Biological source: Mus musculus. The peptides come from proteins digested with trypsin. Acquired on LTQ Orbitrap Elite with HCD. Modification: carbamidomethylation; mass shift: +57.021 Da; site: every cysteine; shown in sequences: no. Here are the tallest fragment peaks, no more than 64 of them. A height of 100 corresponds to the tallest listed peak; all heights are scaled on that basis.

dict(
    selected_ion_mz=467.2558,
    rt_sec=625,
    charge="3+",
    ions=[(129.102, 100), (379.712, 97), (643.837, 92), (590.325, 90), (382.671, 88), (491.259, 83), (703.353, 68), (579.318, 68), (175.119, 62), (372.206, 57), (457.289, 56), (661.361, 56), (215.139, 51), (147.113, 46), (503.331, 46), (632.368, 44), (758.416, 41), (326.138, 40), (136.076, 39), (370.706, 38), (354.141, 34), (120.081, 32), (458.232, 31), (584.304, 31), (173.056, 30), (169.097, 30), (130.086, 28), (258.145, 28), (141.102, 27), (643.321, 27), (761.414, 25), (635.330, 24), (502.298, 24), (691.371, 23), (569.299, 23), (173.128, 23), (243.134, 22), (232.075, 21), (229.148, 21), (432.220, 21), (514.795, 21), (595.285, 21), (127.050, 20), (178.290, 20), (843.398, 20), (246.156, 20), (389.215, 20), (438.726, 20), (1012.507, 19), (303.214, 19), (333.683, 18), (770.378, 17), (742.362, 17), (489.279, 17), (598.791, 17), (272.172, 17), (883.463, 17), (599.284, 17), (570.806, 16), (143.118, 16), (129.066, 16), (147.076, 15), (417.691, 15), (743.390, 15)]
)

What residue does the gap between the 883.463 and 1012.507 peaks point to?
The interval measures 129.044 and matches glutamate (E), residue mass 129.043.

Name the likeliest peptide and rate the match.
LEELRNQELQK [very strong]

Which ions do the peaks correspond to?
| m/z | ion |
|---|---|
| 147.113 | y1+ |
| 514.795 | y8++ |
| 579.318 | y9++ |
| 643.837 | y10++ |
| 243.134 | b2+ |
| 883.463 | b7+ |
| 1012.507 | b8+ |
| 129.102 | y1-H2O+ |
| 130.086 | y1-NH3+ |
| 258.145 | y2-NH3+ |
| 570.806 | y9-NH3++ |
| 635.330 | y10-NH3++ |
| 215.139 | a2+ |

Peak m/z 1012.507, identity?
That peak, m/z 1012.507, is b8+: the first 8 residues (LEELRNQE), charge 1+.

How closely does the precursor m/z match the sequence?
The deviation from the calculated m/z of 467.2562 is -0.8 ppm.

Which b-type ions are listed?
b2, b7 and b8.

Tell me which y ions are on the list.
y1, y8, y9 and y10.